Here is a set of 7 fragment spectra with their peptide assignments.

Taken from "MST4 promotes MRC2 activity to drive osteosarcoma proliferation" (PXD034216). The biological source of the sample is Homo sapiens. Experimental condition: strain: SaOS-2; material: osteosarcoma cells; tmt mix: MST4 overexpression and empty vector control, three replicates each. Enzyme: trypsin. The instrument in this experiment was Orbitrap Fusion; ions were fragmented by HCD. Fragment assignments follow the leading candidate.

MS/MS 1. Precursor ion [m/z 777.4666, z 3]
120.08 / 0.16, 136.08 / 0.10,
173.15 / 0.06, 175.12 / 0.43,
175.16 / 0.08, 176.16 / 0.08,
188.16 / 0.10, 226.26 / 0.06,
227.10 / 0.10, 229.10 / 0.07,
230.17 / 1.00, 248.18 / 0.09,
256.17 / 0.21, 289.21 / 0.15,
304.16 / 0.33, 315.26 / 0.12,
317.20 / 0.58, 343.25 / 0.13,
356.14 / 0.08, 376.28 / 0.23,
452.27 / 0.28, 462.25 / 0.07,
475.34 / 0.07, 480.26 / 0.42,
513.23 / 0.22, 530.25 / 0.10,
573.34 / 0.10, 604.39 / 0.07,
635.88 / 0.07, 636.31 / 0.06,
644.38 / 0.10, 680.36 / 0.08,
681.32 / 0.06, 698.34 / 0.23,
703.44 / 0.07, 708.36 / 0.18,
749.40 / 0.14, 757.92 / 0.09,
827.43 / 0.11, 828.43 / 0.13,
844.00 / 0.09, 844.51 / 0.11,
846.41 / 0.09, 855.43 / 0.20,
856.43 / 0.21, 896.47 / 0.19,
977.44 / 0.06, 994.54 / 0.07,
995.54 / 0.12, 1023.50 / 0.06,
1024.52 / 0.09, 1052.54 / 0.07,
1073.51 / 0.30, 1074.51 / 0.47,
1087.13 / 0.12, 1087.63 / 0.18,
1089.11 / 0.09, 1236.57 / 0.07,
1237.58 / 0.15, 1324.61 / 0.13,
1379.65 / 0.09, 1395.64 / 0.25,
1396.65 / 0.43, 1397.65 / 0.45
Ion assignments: 230.17 cleaved tag, 315.26 a1, 343.25 b1, 376.28 y1, 475.34 y2, 573.34 b3, 604.39 y3, 644.38 b4, 703.44 y4, 749.40 b10-NH3^2+, 757.92 b10^2+, 844.00 y11^2+
Plausible peptides:
1. [TMT6plex]-ITEAPASEK[TMT6plex]EIVEVK[TMT6plex] 90%
Elemental formula: C96[13C]12H183N20[15N]3O32
Share of listed intensity explained: 20%
Source protein: High mobility group nucleosome-binding domain-containing protein 5 (HMGN5, P82970)

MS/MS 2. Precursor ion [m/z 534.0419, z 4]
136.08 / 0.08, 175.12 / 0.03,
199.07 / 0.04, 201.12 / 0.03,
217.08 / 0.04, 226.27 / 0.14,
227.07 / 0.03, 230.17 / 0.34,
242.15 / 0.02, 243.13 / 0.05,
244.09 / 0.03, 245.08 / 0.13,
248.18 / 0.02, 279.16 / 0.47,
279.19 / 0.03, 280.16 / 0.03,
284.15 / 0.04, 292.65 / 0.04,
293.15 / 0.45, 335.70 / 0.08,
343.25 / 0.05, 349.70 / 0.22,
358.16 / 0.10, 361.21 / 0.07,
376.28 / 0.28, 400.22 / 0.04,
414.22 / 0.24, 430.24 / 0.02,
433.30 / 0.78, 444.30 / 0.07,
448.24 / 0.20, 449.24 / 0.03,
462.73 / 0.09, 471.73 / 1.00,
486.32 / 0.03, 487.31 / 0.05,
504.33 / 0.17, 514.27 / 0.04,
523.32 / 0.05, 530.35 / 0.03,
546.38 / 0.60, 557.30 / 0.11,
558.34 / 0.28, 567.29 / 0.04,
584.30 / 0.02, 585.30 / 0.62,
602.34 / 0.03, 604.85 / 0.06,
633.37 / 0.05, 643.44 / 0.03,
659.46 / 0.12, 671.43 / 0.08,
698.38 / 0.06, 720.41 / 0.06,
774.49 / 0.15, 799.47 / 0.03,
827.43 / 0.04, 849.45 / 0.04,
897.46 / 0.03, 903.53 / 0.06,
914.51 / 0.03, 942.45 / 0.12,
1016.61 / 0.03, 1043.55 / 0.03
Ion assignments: 230.17 cleaved tag, 343.25 b1, 376.28 y1, 444.30 b2, 486.32 y2-H2O, 487.31 y2-NH3, 504.33 y2, 530.35 a3, 558.34 b3, 633.37 y3, 643.44 a4, 671.43 b4, 720.41 y4, 849.45 y5, 914.51 b6, 1043.55 b7
Plausible peptides:
1. [TMT6plex]-LTNLQDELQESEQK[TMT6plex] 90%
Elemental formula: C85[13C]8H155N21[15N]2O33
Share of listed intensity explained: 19%
Source protein: Kinesin-like protein KIF20B (KIF20B, Q96Q89)

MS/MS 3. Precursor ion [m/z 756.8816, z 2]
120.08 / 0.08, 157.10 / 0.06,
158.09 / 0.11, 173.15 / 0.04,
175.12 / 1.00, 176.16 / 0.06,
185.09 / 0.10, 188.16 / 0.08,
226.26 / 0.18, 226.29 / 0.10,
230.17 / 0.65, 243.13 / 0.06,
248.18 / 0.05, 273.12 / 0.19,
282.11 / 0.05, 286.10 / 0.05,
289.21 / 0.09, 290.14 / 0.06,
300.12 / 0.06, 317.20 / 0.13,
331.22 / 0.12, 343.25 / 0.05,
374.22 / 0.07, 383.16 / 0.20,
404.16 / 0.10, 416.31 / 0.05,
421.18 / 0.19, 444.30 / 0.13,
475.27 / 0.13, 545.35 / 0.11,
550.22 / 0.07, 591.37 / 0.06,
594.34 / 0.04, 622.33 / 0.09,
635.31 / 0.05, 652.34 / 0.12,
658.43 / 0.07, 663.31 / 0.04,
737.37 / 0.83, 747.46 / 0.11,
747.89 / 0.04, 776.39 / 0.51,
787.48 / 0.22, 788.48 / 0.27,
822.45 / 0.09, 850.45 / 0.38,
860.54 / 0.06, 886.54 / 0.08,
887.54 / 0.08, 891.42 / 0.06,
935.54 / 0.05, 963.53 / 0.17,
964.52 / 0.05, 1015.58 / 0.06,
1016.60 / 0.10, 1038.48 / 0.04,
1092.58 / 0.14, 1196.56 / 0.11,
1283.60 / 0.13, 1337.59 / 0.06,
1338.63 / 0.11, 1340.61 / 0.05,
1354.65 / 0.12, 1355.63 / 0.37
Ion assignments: 120.08 F immonium, 158.09 y1-NH3, 175.12 y1, 230.17 cleaved tag, 243.13 internal LE, 273.12 y2-NH3, 289.21 a1, 290.14 y2, 317.20 b1, 374.22 b2, 404.16 y3-NH3, 421.18 y3, 475.27 b3, 550.22 y4, 594.34 a4, 622.33 b4, 663.31 y5, 737.37 b5, 776.39 y6, 822.45 a6, 850.45 b6, 891.42 y7, 963.53 b7, 1038.48 y8, 1092.58 b8, 1196.56 y10, 1338.63 b10
Plausible peptides:
1. [TMT6plex]-SGTFDLLEMDR 99%
Elemental formula: C62[13C]4H106N15[15N]O22S
Share of listed intensity explained: 60%
Source protein: 4'-phosphopantetheine phosphatase (PANK4, Q9NVE7)

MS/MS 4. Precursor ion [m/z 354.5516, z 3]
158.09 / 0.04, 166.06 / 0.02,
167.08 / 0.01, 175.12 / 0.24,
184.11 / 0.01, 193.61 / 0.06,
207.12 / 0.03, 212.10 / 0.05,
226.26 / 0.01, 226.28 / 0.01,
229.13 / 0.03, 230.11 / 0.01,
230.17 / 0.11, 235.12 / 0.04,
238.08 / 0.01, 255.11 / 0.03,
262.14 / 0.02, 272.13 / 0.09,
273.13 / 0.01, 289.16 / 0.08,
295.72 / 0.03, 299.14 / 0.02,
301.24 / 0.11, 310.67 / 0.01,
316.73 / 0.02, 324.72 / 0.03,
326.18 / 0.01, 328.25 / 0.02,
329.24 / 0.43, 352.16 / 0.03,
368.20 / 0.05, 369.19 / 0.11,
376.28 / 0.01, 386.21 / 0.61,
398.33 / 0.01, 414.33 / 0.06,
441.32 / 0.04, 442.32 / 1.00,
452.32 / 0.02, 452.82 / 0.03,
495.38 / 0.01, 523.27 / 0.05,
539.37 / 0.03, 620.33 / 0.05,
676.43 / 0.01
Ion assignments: 158.09 y1-NH3, 175.12 y1, 184.11 internal PN-CO, 193.61 y3^2+, 207.12 internal PH-CO, 212.10 internal PN, 230.17 cleaved tag, 235.12 internal PH, 262.14 y4^2+, 272.13 y2-NH3, 289.16 y2, 301.24 a1, 310.67 y5^2+, 329.24 b1, 368.20 y3-H2O, 369.19 y3-NH3, 386.21 y3, 414.33 a2, 442.32 b2, 523.27 y4, 539.37 b3, 620.33 y5, 676.43 b4
Plausible peptides:
1. [TMT6plex]-VLPHPNR 99%
Elemental formula: C45[13C]4H81N14[15N]O11
Share of listed intensity explained: 89%
Source protein: Y-box-binding protein 3 (YBX3, P16989)

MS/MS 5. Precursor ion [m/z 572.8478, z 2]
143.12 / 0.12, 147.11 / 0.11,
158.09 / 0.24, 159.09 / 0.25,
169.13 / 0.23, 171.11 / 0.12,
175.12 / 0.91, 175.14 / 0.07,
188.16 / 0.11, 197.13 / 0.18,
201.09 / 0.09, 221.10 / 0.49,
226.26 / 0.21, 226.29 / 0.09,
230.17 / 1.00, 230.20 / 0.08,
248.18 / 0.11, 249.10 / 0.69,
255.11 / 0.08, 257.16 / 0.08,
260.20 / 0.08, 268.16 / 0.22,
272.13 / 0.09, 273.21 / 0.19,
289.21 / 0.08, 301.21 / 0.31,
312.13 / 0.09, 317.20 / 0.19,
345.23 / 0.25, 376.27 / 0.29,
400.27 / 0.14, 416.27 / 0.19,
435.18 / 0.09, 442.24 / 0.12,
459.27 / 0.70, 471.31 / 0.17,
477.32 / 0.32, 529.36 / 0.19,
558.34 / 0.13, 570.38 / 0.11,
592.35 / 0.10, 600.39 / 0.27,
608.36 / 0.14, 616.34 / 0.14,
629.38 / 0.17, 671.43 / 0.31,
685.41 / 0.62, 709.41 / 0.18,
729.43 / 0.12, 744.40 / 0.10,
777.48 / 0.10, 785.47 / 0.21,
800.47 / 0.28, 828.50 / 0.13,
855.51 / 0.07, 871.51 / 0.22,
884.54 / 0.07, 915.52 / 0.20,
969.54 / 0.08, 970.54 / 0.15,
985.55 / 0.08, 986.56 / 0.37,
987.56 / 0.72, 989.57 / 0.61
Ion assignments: 158.09 y1-NH3, 175.12 y1, 230.17 cleaved tag, 257.16 y2-NH3, 289.21 a1, 317.20 b1, 345.23 y3, 416.27 b2, 529.36 b3, 600.39 b4, 616.34 y6, 671.43 b5, 729.43 y7, 800.47 b6, 828.50 y8, 871.51 b7
Plausible peptides:
1. [TMT6plex]-SVLAAEAVR 99%
Elemental formula: C47[13C]4H90N13[15N]O15
Share of listed intensity explained: 31%
Source protein: Apoptotic protease-activating factor 1 (APAF1, O14727)

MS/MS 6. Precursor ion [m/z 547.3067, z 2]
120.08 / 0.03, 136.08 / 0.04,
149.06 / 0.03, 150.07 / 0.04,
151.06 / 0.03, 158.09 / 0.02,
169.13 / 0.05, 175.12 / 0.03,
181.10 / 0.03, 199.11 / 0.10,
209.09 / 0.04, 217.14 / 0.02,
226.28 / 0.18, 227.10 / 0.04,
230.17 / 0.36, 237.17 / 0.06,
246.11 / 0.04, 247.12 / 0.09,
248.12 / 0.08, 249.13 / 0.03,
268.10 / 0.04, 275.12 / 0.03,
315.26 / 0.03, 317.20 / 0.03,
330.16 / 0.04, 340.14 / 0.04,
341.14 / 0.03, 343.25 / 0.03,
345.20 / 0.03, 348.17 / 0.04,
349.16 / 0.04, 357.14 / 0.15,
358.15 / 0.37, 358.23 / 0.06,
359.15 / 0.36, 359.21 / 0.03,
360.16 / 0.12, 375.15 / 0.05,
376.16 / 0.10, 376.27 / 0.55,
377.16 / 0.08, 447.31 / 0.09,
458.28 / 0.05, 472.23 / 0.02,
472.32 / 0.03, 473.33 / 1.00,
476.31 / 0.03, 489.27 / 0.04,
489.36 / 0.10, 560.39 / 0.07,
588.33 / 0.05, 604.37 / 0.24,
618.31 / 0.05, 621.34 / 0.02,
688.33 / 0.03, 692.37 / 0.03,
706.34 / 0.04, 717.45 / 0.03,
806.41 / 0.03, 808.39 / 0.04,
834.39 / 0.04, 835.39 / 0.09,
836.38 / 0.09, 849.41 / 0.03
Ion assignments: 158.09 y1-NH3, 175.12 y1, 230.17 cleaved tag, 358.23 b1, 489.27 b2, 588.33 b3, 806.41 b5
Plausible peptides:
1. [TMT6plex]-QMVMSLR 90%
Elemental formula: C43[13C]4H85N12[15N]O12S2
Share of listed intensity explained: 10%
Source protein: E3 SUMO-protein ligase PIAS1 (PIAS1, O75925)

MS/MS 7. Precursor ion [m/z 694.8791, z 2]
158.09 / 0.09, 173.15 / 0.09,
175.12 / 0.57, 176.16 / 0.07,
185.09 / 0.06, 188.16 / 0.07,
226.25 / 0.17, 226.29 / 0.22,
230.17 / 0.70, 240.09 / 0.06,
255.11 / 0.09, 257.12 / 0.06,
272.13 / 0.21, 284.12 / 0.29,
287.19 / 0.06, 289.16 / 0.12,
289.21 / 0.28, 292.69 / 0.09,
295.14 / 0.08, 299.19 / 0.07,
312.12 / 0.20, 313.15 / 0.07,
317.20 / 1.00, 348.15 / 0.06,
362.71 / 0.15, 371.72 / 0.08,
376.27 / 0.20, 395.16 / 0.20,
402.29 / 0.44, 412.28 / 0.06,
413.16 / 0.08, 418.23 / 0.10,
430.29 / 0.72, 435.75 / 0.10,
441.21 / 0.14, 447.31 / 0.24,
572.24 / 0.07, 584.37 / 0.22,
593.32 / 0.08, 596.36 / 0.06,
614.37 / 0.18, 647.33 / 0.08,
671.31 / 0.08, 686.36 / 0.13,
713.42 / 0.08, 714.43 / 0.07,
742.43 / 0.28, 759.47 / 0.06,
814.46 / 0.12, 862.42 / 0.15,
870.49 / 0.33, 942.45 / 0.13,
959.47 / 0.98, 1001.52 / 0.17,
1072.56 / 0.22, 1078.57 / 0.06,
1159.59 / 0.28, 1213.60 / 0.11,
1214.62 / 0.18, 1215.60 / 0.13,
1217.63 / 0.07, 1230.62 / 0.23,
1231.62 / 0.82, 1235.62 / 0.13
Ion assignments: 158.09 y1-NH3, 175.12 y1, 185.09 internal PS, 230.17 cleaved tag, 257.12 internal QQ, 272.13 y2-NH3, 289.16 y2, 289.21 a1, 295.14 internal PSQ-H2O, 313.15 internal PSQ, 317.20 b1, 402.29 a2, 412.28 b2-H2O, 430.29 b2, 441.21 internal PSQQ, 572.24 internal PSQQM, 596.36 b4-H2O, 614.37 b4, 647.33 y5, 671.31 internal PSQQMV, 686.36 parent-NH3^2+, 714.43 a5, 742.43 b5, 862.42 y7, 870.49 b6, 942.45 y8-NH3, 959.47 y8, 1001.52 b7, 1072.56 y9
Plausible peptides:
1. [TMT6plex]-SLPSQQMVNR 99%
Elemental formula: C55[13C]4H102N17[15N]O18S
Share of listed intensity explained: 59%
Source protein: Activity-dependent neuroprotector homeobox protein (ADNP, Q9H2P0)